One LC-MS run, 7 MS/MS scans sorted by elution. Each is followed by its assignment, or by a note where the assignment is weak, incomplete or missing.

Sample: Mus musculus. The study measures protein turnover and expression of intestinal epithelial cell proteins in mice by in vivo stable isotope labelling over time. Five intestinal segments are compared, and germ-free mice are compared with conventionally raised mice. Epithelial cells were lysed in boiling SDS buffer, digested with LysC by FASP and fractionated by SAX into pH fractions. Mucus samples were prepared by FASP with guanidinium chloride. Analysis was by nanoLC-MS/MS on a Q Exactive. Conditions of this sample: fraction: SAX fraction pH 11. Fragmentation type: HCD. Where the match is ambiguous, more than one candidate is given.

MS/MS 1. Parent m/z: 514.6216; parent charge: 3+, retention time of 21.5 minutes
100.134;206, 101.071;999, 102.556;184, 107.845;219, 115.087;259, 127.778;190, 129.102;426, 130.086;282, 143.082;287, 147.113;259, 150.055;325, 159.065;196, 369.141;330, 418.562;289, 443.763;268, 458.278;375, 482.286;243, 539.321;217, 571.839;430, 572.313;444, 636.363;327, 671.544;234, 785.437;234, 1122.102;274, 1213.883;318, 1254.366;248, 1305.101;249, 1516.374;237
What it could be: {"AAQEQVLNASRARK": 0.90}
Intensity explained: 45%
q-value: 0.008
Annotated peaks:
147.113  y1
458.278  y8 2+
571.839  y10 2+
636.363  y11 2+
143.082  b2
129.102  y1-H2O
130.086  y1-NH3
785.437  y7-NH3
115.087  a2
101.071  Q immonium

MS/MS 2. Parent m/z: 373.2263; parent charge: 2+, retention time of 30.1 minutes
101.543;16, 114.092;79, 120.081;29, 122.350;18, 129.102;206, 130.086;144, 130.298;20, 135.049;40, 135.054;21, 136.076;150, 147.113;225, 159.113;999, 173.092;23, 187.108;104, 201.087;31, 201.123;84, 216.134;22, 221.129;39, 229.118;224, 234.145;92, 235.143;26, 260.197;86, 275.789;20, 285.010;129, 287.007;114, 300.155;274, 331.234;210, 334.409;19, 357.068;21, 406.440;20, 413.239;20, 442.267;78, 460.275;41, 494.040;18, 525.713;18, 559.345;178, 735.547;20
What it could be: {"SVVEALK": 0.90}
Intensity explained: 76%
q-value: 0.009
Annotated peaks:
147.113  y1
260.197  y2
331.234  y3
460.275  y4
559.345  y5
187.108  b2
129.102  y1-H2O
130.086  y1-NH3
442.267  y4-H2O
159.113  a2
173.092  int(EA-CO)
201.087  int(EA)
201.123  int(VE-CO)
229.118  int(VE)
300.155  int(VEA)
413.239  int(VEAL)

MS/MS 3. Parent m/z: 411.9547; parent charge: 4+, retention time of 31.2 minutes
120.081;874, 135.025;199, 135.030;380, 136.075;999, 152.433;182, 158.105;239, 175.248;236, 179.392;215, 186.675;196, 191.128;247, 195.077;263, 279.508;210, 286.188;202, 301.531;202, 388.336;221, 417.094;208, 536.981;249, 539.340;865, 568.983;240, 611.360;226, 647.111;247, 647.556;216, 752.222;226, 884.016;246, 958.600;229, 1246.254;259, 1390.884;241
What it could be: no peptide assigned

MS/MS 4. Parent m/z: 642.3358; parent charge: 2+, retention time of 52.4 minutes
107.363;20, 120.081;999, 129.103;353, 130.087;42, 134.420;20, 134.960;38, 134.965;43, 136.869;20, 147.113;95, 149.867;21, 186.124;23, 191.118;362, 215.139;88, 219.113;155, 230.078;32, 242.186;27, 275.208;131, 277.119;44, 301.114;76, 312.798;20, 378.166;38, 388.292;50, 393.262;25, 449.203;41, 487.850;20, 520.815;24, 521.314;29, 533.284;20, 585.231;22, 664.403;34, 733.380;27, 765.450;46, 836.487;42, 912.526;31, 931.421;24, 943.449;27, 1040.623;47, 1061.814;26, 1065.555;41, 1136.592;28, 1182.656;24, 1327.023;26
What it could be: no reliable match

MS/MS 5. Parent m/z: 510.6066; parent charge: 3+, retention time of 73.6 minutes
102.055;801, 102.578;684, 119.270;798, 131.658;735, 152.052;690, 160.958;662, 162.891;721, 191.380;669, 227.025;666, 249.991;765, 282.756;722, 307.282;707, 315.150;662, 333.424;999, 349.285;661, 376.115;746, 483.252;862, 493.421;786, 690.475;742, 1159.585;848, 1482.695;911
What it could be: no peptide assigned

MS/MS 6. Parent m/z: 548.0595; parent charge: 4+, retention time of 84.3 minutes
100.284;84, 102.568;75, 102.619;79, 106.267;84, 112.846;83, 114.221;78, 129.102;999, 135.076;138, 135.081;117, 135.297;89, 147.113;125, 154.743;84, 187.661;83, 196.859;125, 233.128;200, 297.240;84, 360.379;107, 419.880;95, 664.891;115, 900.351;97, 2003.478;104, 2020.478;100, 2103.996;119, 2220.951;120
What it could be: none found

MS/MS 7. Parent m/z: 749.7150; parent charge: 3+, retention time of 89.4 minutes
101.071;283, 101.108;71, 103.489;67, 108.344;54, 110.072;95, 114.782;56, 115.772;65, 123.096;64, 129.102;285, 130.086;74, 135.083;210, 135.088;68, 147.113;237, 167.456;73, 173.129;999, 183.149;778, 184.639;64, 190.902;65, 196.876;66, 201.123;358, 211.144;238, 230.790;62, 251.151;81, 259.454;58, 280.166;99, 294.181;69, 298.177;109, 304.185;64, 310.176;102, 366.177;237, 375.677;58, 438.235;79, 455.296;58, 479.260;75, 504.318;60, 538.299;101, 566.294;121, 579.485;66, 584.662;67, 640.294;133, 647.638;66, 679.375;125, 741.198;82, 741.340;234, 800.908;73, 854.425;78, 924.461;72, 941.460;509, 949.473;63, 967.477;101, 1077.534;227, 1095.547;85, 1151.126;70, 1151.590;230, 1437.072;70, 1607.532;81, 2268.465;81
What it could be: no peptide assigned